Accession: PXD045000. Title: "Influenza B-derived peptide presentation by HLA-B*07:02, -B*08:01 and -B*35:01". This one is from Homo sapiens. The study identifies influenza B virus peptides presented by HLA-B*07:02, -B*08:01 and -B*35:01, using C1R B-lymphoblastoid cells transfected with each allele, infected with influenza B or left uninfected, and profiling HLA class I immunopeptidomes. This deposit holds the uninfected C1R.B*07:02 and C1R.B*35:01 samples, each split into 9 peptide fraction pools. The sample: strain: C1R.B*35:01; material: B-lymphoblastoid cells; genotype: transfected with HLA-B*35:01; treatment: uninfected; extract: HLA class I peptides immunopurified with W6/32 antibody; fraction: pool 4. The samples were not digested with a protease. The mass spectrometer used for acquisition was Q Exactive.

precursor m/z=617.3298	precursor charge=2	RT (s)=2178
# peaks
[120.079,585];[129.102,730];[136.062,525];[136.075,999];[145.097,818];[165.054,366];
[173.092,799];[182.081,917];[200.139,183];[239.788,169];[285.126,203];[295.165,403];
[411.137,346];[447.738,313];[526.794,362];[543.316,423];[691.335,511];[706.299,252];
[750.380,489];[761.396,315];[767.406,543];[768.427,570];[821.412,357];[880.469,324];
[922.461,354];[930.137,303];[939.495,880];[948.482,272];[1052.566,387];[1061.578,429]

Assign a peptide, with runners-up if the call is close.
- TALKEPQGNLY 0.99

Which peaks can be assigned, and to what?
y1 +Y at 182.081, y2 +L at 295.165, y6 at 691.335, y8 +KE at 948.482, y9 +L at 1061.578, b2 +TA at 173.092, b5 +LKE at 543.316, b7 +PQ at 768.427, b9 +GN at 939.495, b10 +L at 1052.566, b10²⁺ at 526.794, b9-NH3 at 922.461, a2 at 145.097, Imm-Y at 136.075